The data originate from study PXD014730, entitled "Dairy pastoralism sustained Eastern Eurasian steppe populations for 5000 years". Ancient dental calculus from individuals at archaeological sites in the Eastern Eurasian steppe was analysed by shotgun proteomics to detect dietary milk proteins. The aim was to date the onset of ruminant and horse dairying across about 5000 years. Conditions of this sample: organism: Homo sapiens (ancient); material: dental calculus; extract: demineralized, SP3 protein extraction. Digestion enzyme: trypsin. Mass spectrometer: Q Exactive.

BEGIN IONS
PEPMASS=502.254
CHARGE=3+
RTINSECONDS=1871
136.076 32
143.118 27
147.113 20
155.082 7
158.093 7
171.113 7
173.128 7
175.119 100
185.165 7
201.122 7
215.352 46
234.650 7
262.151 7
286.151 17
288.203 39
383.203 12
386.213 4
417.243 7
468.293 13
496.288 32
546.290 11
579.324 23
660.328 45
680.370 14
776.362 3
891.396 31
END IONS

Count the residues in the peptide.
Residues: 12.

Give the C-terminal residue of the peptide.
R, that is, arginine.

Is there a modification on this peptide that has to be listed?
Yes, the peptide carries oxidation on M7.

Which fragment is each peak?
* 175.119 = y1 +R
* 288.203 = y2 +L
* 417.243 = y3 +E
* 546.290 = y4 +E
* 660.328 = y5 +N
* 286.151 = b2 +RE
* 383.203 = b3 +P
* 496.288 = b4 +I
* 158.093 = y1-NH3
* 891.396 = y7-NH3
* 579.324 = b5-H2O
* 680.370 = b6-H2O
* 468.293 = a4

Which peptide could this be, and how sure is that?
REPITTM[+15.9949]NEELR [99%]

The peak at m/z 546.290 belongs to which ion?
What appears at m/z 546.290 is y4, namely the last 4 residues (EELR), charge 1+.